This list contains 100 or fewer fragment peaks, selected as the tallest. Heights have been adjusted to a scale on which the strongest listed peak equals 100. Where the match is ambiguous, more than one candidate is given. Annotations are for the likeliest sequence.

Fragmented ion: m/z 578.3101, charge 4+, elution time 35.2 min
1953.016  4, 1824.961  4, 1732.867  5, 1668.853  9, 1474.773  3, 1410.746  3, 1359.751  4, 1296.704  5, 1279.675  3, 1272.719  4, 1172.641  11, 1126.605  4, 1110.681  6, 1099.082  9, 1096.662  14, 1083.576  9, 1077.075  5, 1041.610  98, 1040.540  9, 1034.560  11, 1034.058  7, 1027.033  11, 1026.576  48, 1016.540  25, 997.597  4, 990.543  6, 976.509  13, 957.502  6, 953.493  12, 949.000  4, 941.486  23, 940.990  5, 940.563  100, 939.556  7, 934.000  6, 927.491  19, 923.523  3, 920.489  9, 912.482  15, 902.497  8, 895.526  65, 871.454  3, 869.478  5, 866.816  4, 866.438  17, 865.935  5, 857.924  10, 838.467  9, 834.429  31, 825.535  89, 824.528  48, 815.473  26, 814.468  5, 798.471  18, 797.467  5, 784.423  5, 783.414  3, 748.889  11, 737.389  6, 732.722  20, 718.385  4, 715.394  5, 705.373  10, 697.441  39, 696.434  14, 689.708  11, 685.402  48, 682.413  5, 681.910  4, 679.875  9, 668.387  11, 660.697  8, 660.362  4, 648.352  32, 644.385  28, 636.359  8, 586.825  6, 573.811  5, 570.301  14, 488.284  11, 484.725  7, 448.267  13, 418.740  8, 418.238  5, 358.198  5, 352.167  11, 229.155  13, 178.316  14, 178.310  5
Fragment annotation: 920.489 [y16++], 949.000 [y17++ +G], 815.473 [z7], 902.497 [z8 +S], 1016.540 [z9 +N], 1172.641 [z10 +R], 586.825 [z10++], 636.359 [z11++ +V], 679.875 [z12++ +S], 737.389 [z13++ +D], 834.429 [z15++ +HG], 912.482 [z16++ +R], 940.990 [z17++ +G], 976.509 [z18++ +A], 1027.033 [z19++ +T], 1083.576 [z20++ +I], 488.284 [c5], 644.385 [c6 +R], 838.467 [c8 +HG], 953.493 [c9 +D], 570.301 [c11++ +SV], 648.352 [c12++ +R], 705.373 [c13++ +N], 748.889 [c14++ +S], 869.478 [c16++ +KI], 934.000 [c17++ +E], 990.543 [c18++ +I], 660.697 [c18+++], 1034.058 [c19++ +S], 689.708 [c19+++], 732.722 [c20+++ +E], 1272.719 [z11+H], 1359.751 [z12+H], 1474.773 [z13+H], 1668.853 [z15+H], 1824.961 [z16+H], 1953.016 [z18+H], 573.811 [precursor-H2O++++], 1034.560 [c19++ 13C]
Best match: QITAGRHGDSVRNSKIEISEL (99%)
Modified residues: none | Calculated mass: 2309.2088 Da | Explained intensity: 33% | Bonds covered: 18 of 20 | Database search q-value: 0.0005 | From protein: Keratin, type II cytoskeletal 1 (KRT1, P04264) | Protein's organism: Homo sapiens | Residues the ladder does not order: H7-G8, K15-I16

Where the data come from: Biological source: Homo sapiens. Conditions of this sample: method: Orbitrap Fusion Lumos, chymotrypsin digest, EThcD. The sample was digested using chymotrypsin. Note that fragmentation was by EThcD.